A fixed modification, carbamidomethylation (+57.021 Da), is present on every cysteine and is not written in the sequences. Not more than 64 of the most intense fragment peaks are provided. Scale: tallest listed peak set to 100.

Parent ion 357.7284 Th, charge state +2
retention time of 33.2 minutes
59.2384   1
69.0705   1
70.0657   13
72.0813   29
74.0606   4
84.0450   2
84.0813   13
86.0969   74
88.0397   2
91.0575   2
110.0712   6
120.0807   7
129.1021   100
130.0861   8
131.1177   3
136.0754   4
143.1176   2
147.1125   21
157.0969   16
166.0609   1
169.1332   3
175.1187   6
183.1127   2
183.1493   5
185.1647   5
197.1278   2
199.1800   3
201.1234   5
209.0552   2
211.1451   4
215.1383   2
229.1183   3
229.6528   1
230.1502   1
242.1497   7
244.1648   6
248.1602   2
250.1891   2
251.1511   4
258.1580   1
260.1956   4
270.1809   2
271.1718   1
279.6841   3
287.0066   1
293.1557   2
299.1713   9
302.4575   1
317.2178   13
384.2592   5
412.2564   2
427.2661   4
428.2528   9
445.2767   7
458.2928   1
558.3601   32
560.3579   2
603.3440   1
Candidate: GVLQGIK
Assignment confidence: almost certain, 98%
Modified residues: none | Elemental formula: C32H59N9O9 | Calculated monoisotopic mass: 713.4436 Da | Precursor error: -1.9 ppm | Share of listed intensity explained: 75% | Bonds covered: 5 of 6 | Organism: Nasonia vitripennis | Observed mass: 713.442 Da | Residues the ladder does not order: G1-V2
Fragment assignments:
* 72.0813 = imm. V
* 84.0450 = imm. Q-NH3
* 84.0813 = imm. K-NH3
* 86.0969 = imm. L/I
* 129.1021 = a(2)
* 130.0861 = y(1)-NH3
* 147.1125 = y(1)
* 157.0969 = b(2)
* 242.1497 = LQ internal
* 260.1956 = y(2)
* 270.1809 = b(3)
* 271.1718 = y(5)-NH3^2
* 279.6841 = y(5)^2
* 299.1713 = LQG internal
* 317.2178 = y(3)
* 412.2564 = LQGI internal
* 427.2661 = y(4)-H2O
* 428.2528 = y(4)-NH3
* 445.2767 = y(4)
* 558.3601 = y(5)

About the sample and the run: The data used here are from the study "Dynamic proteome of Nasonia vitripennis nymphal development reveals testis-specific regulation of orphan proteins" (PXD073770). Biological source: Nasonia vitripennis. Digestion protease: trypsin. Recorded on Q Exactive HF.